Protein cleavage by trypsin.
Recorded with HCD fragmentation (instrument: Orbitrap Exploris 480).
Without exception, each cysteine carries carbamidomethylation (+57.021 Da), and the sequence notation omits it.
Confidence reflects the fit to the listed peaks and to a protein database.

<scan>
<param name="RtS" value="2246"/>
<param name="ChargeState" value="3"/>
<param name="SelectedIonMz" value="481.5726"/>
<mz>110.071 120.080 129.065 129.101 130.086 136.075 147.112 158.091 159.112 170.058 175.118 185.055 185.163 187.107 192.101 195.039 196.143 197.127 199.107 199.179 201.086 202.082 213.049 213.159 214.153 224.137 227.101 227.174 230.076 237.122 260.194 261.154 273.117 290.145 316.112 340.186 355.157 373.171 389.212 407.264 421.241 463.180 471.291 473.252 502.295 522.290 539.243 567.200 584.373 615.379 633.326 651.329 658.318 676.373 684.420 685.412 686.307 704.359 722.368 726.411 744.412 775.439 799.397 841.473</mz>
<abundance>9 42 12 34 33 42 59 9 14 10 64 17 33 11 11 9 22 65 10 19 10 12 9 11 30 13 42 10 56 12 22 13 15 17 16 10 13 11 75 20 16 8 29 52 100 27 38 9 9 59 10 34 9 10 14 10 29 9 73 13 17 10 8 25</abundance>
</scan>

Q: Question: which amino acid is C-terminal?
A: It is arginine (R).

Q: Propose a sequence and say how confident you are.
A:
1. DNLGSDPEIIVDR [confident, 99%]

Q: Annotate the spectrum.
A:
  175.118 y1
  290.145 y2
  389.212 y3
  502.295 y4
  615.379 y5
  841.473 y7
  421.241 y7^2
  230.076 b2
  158.091 y1-NH3
  273.117 y2-NH3
  726.411 y6-H2O
  213.049 b2-NH3
  202.082 a2
  340.186 int(PEI)
  373.171 int(LGSD)

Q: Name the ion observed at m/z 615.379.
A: Peak at m/z 615.379, assigned y5: the last 5 residues (IIVDR), charge 1+.

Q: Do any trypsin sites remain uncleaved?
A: Missed sites: 0.

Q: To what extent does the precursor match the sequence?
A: Since the calculated m/z is 481.5756, the error works out to -6.2 ppm.